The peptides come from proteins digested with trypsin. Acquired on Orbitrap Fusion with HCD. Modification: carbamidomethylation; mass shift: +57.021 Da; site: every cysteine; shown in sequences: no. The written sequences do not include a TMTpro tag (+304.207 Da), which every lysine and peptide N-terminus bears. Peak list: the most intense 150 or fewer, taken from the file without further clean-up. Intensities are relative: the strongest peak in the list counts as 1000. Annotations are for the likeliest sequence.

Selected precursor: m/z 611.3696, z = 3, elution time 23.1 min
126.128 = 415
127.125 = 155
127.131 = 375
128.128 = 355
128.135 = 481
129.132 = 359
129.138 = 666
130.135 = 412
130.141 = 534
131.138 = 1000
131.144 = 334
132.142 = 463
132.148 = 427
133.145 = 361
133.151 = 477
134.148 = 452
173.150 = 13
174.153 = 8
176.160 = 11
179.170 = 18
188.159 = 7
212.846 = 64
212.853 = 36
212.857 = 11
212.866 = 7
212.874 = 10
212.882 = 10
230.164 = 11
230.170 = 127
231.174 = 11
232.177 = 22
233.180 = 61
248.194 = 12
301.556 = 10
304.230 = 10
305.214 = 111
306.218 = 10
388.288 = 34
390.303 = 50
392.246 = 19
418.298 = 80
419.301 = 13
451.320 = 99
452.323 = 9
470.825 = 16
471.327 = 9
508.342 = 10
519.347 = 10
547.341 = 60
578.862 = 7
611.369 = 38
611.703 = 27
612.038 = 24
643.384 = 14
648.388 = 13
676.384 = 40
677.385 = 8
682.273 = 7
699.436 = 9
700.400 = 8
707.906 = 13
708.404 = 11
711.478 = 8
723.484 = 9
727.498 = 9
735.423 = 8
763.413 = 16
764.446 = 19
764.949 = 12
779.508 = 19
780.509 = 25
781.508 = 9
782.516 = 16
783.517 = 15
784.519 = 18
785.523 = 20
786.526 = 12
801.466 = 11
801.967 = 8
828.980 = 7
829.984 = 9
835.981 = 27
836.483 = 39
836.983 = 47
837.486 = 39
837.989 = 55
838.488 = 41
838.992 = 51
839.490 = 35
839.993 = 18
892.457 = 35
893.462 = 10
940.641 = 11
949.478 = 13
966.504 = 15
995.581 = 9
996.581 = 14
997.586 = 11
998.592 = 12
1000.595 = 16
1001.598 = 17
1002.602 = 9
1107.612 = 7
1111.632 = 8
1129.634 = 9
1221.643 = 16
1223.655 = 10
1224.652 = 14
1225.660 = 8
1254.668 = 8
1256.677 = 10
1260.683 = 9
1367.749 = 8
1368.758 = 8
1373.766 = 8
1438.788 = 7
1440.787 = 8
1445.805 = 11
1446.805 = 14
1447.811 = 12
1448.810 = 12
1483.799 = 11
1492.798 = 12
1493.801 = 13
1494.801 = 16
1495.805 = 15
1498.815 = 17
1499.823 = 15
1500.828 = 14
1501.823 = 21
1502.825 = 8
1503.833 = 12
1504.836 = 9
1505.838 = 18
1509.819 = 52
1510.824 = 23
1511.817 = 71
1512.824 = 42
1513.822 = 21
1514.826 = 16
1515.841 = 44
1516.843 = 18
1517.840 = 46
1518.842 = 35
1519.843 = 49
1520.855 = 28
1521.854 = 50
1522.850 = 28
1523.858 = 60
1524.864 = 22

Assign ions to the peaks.
451.320 y1 +K, 940.641 y3 +GK, 470.825 y3++, 578.862 y5++ +SE, 643.384 y6++ +E, 707.906 y7++ +E, 418.298 b1 +L, 547.341 b2 +E, 676.384 b3 +E, 763.413 b4 +S, 892.457 b5 +E, 949.478 b6 +G, 390.303 a1, 519.347 a2, 648.388 a3, 735.423 a4, 611.369 p+++, 305.214 whole tag, 126.128 reporter, 127.125 reporter, 127.131 reporter, 128.128 reporter, 128.135 reporter, 129.132 reporter, 129.138 reporter, 130.135 reporter, 130.141 reporter, 131.138 reporter, 131.144 reporter, 132.142 reporter, 132.148 reporter, 133.145 reporter, 133.151 reporter, 134.148 reporter, 306.218 whole tag isotope, 419.301 b1 isotope, 452.323 y1 isotope, 471.327 y3++ isotope, 611.703 p+++ isotope, 612.038 p+++ 2nd isotope, 677.385 b3 isotope, 708.404 y7++ isotope, 893.462 b5 isotope

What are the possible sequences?
LEESEGKK (confidence 0.98)

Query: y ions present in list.
y1, y3, y5, y6 and y7.

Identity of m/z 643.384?
The annotation at m/z 643.384 is y6++, which stands for the last 6 residues (ESEGKK), charge 2+.